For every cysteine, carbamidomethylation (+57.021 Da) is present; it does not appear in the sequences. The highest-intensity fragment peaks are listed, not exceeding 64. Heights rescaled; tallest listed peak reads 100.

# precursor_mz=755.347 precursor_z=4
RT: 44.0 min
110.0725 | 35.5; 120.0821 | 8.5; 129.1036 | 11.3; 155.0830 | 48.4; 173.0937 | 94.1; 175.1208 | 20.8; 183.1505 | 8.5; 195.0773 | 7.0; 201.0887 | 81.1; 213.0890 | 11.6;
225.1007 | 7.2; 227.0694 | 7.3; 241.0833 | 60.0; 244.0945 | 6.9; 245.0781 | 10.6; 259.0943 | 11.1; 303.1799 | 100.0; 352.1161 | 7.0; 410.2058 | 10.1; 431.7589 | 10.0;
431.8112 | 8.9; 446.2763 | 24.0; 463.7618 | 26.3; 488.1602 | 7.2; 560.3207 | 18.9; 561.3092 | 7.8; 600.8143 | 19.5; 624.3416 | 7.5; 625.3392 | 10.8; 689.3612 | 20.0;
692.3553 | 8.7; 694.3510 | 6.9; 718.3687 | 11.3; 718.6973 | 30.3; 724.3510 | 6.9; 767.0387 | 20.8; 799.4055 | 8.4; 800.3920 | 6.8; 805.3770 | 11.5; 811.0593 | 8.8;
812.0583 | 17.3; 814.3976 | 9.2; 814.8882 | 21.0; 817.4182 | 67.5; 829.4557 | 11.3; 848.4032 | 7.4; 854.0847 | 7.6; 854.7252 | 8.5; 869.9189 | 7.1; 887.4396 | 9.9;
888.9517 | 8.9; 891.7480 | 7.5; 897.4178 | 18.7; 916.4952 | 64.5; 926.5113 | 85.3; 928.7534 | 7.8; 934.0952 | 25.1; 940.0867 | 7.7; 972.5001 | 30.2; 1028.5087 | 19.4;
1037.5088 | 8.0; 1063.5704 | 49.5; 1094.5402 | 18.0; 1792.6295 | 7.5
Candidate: AEEEEDQDEGIKQAMN[Deamidated]HFVQENGTLR
Match confidence: 0.55
Other possibilities: AEEEEDQDEGIKQ[Deamidated]AMNHFVQENGTLR (0.45)
Organism: Homo sapiens | Neutral mass: 3017.359 Da
Explained peaks (top candidate): 110.07 -> imm(H), 120.08 -> imm(F), 173.09 -> a2, 175.12 -> y1, 201.09 -> b2, 227.07 -> internal-ED-H2O, 241.08 -> internal-EE-H2O, 244.09 -> internal-DQ, 245.08 -> internal-ED, 259.09 -> internal-EE, 446.28 -> y4, 560.32 -> y5, 600.81 -> y10++, 689.36 -> y6, 799.41 -> y7-H2O, 800.39 -> y7-NH3, 811.06 -> y21+++, 814.40 -> y14-H2O++, 814.89 -> y14-NH3++, 817.42 -> y7, 854.08 -> y22+++, 887.44 -> y15++, 916.50 -> y8, 940.09 -> y24+++, 972.50 -> y17++, 1028.51 -> y18-NH3++, 1063.57 -> y9, 1094.54 -> y19++

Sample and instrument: Organism of origin: Homo sapiens. Peptides were generated by digestion with trypsin. Dissociation method: HCD.